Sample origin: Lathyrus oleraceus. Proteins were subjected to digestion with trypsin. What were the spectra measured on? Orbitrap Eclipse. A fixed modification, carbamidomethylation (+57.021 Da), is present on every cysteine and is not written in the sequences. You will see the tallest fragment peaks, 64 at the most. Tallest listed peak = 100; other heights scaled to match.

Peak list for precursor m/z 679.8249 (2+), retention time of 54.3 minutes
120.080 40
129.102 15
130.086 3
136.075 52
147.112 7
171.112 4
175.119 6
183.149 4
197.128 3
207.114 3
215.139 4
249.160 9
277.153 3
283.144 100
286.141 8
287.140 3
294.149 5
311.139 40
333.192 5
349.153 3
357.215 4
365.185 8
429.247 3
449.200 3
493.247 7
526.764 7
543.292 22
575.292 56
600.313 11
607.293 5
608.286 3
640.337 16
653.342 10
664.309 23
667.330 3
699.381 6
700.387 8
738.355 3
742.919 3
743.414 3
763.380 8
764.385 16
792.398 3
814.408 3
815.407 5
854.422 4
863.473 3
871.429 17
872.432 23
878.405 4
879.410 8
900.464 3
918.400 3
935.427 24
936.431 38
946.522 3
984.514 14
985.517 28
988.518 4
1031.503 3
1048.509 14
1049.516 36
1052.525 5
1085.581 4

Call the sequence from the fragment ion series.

The precursor has m/z 679.8249 and charge 2+, which gives a neutral mass of 1357.635 Da.

Series: y; read from: C-terminus; start: water plus a proton (19.018):
y1 147.112: +128.094 = K
y2 294.149: +147.037 = M(+15.99)
y3 365.185: +71.036 = A
y? 493.247: +128.062 = a gap (could be Q, or A + G, in either order)
y? 607.293: +114.046 = N
y? 664.309: +57.016 = G
y? 763.380: +99.071 = V
y? 878.405: +115.025 = D
y? 935.427: +57.022 = G
y? 1048.509: +113.082 = L/I
Last y -> MH+ (whole peptide): 310.13 = a gap (could be F + Y, in either order)

These singly charged ions give only part of the sequence: (310.13 Da)LGDVGN(128.062 Da)AM(+15.99)K. L stands for leucine or isoleucine, which have the same mass.

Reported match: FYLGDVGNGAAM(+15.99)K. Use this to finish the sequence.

- FY: calculated 310.132, observed 310.13
- GA: calculated 128.059, observed 128.062
Its calculated mass is 1357.634 Da, and the precursor gives 1357.635.

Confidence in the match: 0.99
Fragment assignments:
283.144: a2
136.075: immonium Y
120.080: immonium F
311.139: b2
935.427: y10
664.309: y7
543.292: y6-CH4SO
871.429: y10-CH4SO
129.102: y1-H2O
984.514: y11-CH4SO
1048.509: y11
600.313: y7-CH4SO
249.160: internal YL-CO
763.380: y8
286.141: internal LGD
365.185: y3
493.247: y5
147.112: y1
699.381: y8-CH4SO
294.149: y2
607.293: y6
171.112: internal LG
878.405: y9
918.400: y10-NH3
814.408: y9-CH4SO
429.247: y5-CH4SO
130.086: y1-NH3
277.153: internal YL